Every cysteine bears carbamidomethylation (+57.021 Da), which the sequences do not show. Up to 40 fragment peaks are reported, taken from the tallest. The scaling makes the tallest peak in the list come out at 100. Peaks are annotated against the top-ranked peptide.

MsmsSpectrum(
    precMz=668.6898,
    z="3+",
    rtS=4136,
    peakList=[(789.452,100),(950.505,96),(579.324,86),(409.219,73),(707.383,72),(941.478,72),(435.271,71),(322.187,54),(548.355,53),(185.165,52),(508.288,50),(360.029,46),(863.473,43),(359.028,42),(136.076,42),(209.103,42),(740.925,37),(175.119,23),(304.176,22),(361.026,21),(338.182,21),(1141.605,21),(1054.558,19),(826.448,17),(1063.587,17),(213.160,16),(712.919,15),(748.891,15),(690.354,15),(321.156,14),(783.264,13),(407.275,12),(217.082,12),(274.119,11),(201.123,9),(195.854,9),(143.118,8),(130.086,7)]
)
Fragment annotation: {"175.119": "y1 +R", "338.182": "y2 +Y", "409.219": "y3 +A", "508.288": "y4 +V", "579.324": "y5 +A", "707.383": "y6 +Q", "863.473": "y7 +K[Formyl]", "950.505": "y8 +S", "1063.587": "y9 +L", "209.103": "b2 +HA", "322.187": "b3 +L", "435.271": "b4 +I", "548.355": "b5 +I", "826.448": "b7 +YD", "941.478": "b8 +D", "1054.558": "b9 +L", "748.891": "b13++", "321.156": "y2-NH3", "690.354": "y6-NH3", "304.176": "b3-H2O", "407.275": "a4", "201.123": "internal-LS", "136.076": "immonium Y"}
Putative peptide: HALIIYDDLSK[Formyl]QAVAYR 0.90
PTMs: formylation on K11
Elemental formula: C91H142N24O27
Calculated mass: 2003.0476 Da
Matched intensity: 70%
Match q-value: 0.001

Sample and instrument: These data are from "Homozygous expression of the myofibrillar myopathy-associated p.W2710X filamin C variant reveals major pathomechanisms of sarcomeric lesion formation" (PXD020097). The sample was obtained from Mus musculus. The sample: material: soleus muscle fiber sarcoplasm, laser-microdissected; extract: tryptic digest. Enzymatic digestion was performed using trypsin. Data were collected on Q Exactive.